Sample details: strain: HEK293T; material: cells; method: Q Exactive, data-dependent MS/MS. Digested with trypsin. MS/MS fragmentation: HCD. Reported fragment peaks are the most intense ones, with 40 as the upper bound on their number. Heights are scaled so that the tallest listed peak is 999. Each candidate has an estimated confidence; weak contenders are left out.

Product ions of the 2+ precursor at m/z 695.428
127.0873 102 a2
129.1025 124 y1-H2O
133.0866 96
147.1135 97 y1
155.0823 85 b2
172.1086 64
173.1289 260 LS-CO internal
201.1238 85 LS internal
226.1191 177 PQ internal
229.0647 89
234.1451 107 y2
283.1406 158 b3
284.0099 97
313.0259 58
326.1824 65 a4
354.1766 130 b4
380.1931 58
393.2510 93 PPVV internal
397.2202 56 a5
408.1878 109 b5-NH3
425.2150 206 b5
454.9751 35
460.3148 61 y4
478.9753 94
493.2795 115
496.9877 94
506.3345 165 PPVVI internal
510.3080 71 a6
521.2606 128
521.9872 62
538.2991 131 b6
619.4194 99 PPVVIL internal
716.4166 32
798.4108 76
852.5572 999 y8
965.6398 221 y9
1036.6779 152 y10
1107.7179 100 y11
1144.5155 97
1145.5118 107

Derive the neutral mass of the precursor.
Computed: 1388.841 Da. Method: (m/z − 1.00728) × 2.

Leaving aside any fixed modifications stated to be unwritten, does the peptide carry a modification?
No, there is none to report.

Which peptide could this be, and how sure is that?
GPQAALPPVVILSK
Certainty: 99%
Also possible: nothing close

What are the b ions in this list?
b2, b3, b4, b5 and b6.

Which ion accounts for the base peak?
The peak at m/z 852.5572 belongs to y8, i.e. the last 8 residues (PPVVILSK), charge 1+.

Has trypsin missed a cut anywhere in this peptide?
No missed cleavages.